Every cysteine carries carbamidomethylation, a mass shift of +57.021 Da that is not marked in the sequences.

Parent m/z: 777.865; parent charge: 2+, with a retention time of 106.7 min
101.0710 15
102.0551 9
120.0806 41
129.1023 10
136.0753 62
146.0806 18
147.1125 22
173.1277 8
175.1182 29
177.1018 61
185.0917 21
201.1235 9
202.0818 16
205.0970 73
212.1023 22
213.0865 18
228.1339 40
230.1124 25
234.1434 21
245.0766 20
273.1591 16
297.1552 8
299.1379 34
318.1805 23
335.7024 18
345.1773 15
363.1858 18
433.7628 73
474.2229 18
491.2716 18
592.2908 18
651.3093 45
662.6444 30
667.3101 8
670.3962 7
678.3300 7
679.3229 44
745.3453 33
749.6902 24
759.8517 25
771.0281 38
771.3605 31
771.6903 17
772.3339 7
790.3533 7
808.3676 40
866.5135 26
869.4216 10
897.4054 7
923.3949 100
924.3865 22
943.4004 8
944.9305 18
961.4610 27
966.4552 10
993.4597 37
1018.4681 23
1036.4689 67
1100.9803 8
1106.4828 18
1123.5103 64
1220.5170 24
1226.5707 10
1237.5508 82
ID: GFINSLDESTQESK
Estimated confidence: confident, 99%
Modified residues: none
Molecular formula: C65H103N17O27
Explained intensity: 56%
Backbone bonds with an ion: 11 of 13
Source protein: BRO1 domain-containing protein BROX (BROX, Q5VW32)
Protein positions: 70-83
Organism: Homo sapiens
Precursor neutral mass: 1553.715 Da
Stretches of unproven order: G1-F2, T10-Q11
Peak labels: 101.0710: imm(Q); 102.0551: imm(E); 120.0806: imm(F); 129.1023: y1-H2O+; 147.1125: y1+; 173.1277: internal-SL-CO; 177.1018: a2+; 201.1235: internal-SL; 202.0818: internal-NS; 205.0970: b2+; 212.1023: internal-TQ-H2O; 228.1339: internal-IN; 230.1124: internal-TQ; 234.1434: y2+; 245.0766: internal-DE; 318.1805: b3+; 345.1773: y3-H2O+; 363.1858: y3+; 474.2229: y4-NH3+; 592.2908: y5+; 667.3101: y12-NH3++; 679.3229: y6+; 790.3533: y7-H2O+; 808.3676: y7+; 923.3949: y8+; 1018.4681: y9-H2O+; 1036.4689: y9+; 1106.4828: y10-NH3+; 1123.5103: y10+; 1220.5170: y11-NH3+; 1237.5508: y11+

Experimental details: The sample analysed here came from Homo sapiens. Conditions of this sample: material: colorectal tissue, microdissected cells (FFPE); clinical group: normal mucosa. The peptide ions were fragmented by HCD.